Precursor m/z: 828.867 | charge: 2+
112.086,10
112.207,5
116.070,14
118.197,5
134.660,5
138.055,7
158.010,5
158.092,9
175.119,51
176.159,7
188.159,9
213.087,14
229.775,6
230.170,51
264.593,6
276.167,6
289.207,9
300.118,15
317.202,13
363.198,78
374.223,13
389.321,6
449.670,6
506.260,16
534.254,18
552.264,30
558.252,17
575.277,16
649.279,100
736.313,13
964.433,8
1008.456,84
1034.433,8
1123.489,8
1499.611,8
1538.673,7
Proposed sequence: (tmt)-SGC(cam)N(deam)SASSTPDSTR
Confidence in the match: almost certain, 99%
Modifications: a TMT 6/10/11-plex tag on the N-terminus, carbamidomethylation on C3 and deamidation on N4; Formula: C60[13C]4H106N19[15N]O29S; Calculated mass: 1655.7260 Da; Intensity explained: 79%; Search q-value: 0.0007; Protein: DNA topoisomerase 2-binding protein 1 (TOPBP1, Q92547); Taxon: Homo sapiens; Stretches of unproven order: A6-T9, P10-D11
Ions assigned: 649.28 (b4), 1008.46 (y10), 363.20 (y3), 175.12 (y1), 230.17 (cleaved tag), 534.25 (b3), 558.25 (y5-NH3), 575.28 (y5), 506.26 (a3), 300.12 (int(PDS)), 213.09 (int(PD)), 374.22 (b2), 736.31 (b5), 317.20 (b1), 112.09 (imm R-NH3), 158.09 (y1-NH3), 289.21 (a1), 1123.49 (y11), 276.17 (y2)

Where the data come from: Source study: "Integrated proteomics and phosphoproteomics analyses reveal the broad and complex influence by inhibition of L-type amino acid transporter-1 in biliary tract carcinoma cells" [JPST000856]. The sample was sourced from Homo sapiens. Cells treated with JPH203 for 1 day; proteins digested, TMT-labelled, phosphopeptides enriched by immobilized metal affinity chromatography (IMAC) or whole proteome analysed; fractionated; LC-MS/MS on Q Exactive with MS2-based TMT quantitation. The sample: strain: KKU-213; material: biliary tract cancer cells; extract: whole proteome. Peptides were produced with trypsin as the protease. Instrument used: Q Exactive.